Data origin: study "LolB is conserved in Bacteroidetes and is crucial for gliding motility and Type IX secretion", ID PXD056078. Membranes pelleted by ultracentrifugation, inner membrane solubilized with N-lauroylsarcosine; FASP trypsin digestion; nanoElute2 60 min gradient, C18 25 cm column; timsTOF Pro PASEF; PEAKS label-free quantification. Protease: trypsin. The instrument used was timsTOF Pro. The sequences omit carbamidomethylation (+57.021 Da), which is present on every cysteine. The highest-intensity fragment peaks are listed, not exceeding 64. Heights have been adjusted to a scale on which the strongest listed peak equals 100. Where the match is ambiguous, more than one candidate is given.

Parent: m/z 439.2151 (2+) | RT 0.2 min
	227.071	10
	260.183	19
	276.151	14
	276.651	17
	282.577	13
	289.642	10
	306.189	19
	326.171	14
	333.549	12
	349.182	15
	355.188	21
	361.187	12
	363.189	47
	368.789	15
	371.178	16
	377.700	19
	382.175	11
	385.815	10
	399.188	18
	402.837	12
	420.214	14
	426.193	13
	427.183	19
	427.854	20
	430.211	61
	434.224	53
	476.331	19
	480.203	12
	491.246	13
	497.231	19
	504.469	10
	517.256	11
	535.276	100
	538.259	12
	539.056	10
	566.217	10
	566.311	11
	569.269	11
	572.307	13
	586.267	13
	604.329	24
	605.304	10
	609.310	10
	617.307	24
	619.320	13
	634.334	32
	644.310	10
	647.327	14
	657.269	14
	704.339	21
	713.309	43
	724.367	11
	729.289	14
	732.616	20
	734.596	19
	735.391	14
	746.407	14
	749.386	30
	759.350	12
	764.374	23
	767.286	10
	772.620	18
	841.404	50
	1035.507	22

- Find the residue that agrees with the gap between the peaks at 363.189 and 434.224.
  The spacing of 71.035 matches alanine (A), whose residue mass is 71.037.

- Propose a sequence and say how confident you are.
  {"QDVTASEK": "99%"}

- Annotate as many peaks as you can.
  y2 276.151 | y3 363.189 | y4 434.224 | y5 535.276 | y6 634.334 | y5-H2O 517.256 | y6-NH3 617.307 | b4-H2O 426.193 | b4-NH3 427.183 | b5-H2O 497.231 | b7-H2O 713.309 | precursor-H2O^2+ 430.211

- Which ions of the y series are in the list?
  y2, y3, y4, y5 and y6.

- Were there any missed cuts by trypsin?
  None present.

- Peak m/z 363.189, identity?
  The annotation at m/z 363.189 is y3, which stands for the last 3 residues (SEK), charge 1+.